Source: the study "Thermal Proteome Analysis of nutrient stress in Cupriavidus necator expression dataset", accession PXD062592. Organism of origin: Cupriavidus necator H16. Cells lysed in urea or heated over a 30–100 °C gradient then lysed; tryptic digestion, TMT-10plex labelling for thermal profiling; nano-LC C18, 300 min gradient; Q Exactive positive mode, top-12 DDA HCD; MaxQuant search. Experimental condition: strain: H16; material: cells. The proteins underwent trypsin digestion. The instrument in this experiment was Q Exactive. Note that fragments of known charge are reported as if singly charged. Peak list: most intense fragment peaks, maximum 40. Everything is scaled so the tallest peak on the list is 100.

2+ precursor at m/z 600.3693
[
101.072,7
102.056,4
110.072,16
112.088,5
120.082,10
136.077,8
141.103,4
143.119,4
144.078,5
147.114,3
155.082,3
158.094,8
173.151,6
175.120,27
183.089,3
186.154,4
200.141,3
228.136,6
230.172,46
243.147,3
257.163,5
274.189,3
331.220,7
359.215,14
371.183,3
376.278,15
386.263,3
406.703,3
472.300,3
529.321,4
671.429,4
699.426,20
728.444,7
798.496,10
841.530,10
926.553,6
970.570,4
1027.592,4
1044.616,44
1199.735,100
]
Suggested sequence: (+229.16)-ELGAVVQVR
How sure: 99%
Mods: a TMT 6/10/11-plex tag on the N-terminus | Elemental formula: C50[13C]4H95N14[15N]O15 | Theoretical neutral mass: 1198.7237 Da | Explained intensity: 66% | Cleavages seen: 7 of 8 | Protein match: Phosphoribosylformylglycinamidine synthase (purL, Q0KBH8) | Protein positions: 977-985 | Neutral mass: 1198.724 Da
Identified fragments:
imm. Q: 101.07
imm. E: 102.06
imm. R-NH3: 112.09
y(1)-NH3: 158.09
y(1): 175.12
internal GAV: 228.14
tag ion: 230.17
y(2)-NH3: 257.16
y(2): 274.19
a(1): 331.22
b(1): 359.22
b(2): 472.30
b(3): 529.32
y(6): 671.43
b(5): 699.43
y(7): 728.44
b(6): 798.50
y(8): 841.53
b(7): 926.55
precursor: 1199.74